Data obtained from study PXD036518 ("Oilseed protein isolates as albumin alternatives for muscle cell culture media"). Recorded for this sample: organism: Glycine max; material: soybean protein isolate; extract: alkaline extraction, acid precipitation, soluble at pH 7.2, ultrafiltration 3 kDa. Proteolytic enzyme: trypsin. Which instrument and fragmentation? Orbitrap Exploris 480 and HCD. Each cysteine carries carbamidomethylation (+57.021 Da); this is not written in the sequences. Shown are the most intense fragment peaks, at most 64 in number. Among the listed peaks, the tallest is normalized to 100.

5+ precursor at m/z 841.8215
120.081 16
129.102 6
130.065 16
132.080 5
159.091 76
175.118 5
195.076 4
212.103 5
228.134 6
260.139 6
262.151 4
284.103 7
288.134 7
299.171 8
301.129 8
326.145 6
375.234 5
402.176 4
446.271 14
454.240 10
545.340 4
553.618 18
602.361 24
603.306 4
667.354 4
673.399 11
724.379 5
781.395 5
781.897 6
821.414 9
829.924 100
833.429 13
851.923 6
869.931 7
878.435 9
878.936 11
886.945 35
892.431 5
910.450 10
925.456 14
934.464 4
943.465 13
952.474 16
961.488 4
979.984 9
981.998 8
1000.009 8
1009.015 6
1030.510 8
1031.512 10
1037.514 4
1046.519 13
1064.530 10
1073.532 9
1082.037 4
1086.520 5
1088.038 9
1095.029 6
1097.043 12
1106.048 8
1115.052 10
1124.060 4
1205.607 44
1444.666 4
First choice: LNALK[Hex]PDNRIESEGGFIETWNPNNKPFQCAGVALSR, probability 0.30
Observed mass: 4204.071 Da
Labelled peaks: immonium F = 120.081, immonium W = 159.091, y1 = 175.118, int. NP = 212.103, b2 = 228.134, int. TW-CO = 260.139, y2 = 262.151, int. TW = 288.134, b3 = 299.171, int. WN = 301.129, int. NPN = 326.145, y3 = 375.234, int. TWN = 402.176, y4 = 446.271, int. PNNK = 454.240, y5 = 545.340, y15^3 = 553.618, y6 = 602.361, y11^2 = 603.306, y12^2 = 667.354, y7 = 673.399, y13^2 = 724.379, y14^2 = 781.395, y14^2+i = 781.897, y15-NH3^2 = 821.414, y15^2 = 829.924, y8 = 833.429, b15-H2O^2 = 869.931, y16-NH3^2 = 878.435, b15^2 = 878.936, y16^2 = 886.945, b16^2 = 952.474, y9 = 961.488, y17^2 = 979.984, b17-H2O^2 = 1000.009, b17^2 = 1009.015, y18^2 = 1030.510, b18-H2O^2 = 1064.530, b18^2 = 1073.532, y19-NH3^2 = 1086.520, y19^2 = 1095.029, b19-H2O^2 = 1115.052, b19^2 = 1124.060, y11 = 1205.607